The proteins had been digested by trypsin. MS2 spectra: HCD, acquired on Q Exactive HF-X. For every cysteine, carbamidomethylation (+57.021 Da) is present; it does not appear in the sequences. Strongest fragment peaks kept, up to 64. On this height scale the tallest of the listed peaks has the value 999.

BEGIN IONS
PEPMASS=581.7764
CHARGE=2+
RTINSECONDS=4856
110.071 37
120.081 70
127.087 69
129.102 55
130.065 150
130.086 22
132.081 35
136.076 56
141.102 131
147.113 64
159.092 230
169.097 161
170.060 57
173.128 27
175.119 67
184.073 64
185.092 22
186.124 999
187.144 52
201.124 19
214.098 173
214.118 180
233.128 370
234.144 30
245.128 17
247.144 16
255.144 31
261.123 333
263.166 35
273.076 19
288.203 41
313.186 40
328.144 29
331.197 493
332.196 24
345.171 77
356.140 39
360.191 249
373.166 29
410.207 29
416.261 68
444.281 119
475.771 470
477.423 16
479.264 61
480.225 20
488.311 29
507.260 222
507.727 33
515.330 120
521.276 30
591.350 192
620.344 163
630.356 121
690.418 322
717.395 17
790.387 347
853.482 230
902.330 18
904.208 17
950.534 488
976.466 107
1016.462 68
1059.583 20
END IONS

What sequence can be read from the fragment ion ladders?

Neutral precursor mass: 1161.538 Da, from m/z 581.7764 at charge 2+.

y ladder (C-terminus first), start = water + proton (19.018):
y1 175.119: +156.101 = R
y2 288.203: +113.084 = L/I
y3 416.261: +128.058 = Q
y4 515.330: +99.069 = V
y5 630.356: +115.026 = D
y6 790.387: +160.031 = C(+57.02)
y7 976.466: +186.079 = W
From: last y ion; to: whole peptide (MH+); difference: 186.08 = W

WWCDVQLR matches; calculated mass 1161.539 Da. The mass differences alone cannot distinguish L from I.

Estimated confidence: 99%
Ion assignments:
y1: 175.119
y2: 288.203
y3: 416.261
y4: 515.330
y5: 630.356
y6: 790.387
y7: 976.466
b2: 373.166
y7-17(2+): 480.225
a2: 345.171
immonium W: 159.092
Likely co-fragmented peptide: NVPYVFLPSK [z=2] - y1 147.113, b2 214.118, y2 234.144, y3 331.197, y4 444.281, y5 591.350, y6 690.418, y7 853.482, y8 950.534